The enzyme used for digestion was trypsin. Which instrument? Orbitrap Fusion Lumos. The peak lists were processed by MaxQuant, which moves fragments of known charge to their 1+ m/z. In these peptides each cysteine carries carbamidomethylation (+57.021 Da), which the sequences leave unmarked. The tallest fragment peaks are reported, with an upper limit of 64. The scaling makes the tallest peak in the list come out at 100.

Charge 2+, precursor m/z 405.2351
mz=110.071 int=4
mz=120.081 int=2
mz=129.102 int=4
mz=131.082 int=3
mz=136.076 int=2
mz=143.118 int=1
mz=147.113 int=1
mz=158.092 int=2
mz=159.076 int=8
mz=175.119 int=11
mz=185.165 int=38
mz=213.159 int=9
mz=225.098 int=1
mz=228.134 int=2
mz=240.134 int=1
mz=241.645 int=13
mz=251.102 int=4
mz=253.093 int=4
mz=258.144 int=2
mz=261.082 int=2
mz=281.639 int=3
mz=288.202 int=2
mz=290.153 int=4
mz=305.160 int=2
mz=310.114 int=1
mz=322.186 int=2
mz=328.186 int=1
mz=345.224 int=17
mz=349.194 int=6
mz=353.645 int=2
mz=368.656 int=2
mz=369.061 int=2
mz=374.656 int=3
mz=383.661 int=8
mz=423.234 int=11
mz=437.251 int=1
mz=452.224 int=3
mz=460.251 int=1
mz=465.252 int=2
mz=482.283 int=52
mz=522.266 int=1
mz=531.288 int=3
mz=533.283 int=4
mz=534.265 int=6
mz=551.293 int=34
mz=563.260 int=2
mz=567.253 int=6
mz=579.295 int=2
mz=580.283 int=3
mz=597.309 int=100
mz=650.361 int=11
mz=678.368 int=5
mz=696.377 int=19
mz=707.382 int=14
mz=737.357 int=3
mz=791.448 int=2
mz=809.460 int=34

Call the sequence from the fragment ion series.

The precursor at m/z 405.2351 with charge 2+ has a neutral mass of 808.456 Da.

In the y series, reading runs from the C-terminus and begins at water plus a proton (19.018):
y1 175.119: +156.101 = R
y2 288.202: +113.083 = L/I
y3 345.224: +57.022 = G
y4 482.283: +137.059 = H
y5 597.309: +115.026 = D
y6 696.377: +99.068 = V
Interval from the last y ion to the full peptide (MH+): 113.09 = L/I

The b series goes from the N-terminus, and its starting value is a proton (1.007):
b2 213.159: +212.152 = tentatively L/I + V, order unknown
b3 328.186: +115.027 = D
b5 522.266: +194.080 = tentatively G + H, order unknown
Delta (MH+ - H2O - last b): 269.19 = tentatively L/I + R, order unknown

The assignment is LVDHGIR, and calculation gives its mass as 808.456 Da. The ladders do not distinguish L from I.

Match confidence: high, 99%
Assignments: 110.071 = H immonium, 158.092 = y1-NH3, 175.119 = y1, 185.165 = a2, 213.159 = b2, 225.098 = internal DH-CO, 241.645 = y4++, 253.093 = internal DH, 288.202 = y2, 290.153 = y5-H2O++, 310.114 = internal DHG, 328.186 = b3, 345.224 = y3, 482.283 = y4, 522.266 = b5, 579.295 = y5-H2O, 580.283 = y5-NH3, 597.309 = y5, 678.368 = y6-H2O, 696.377 = y6, 809.460 = prec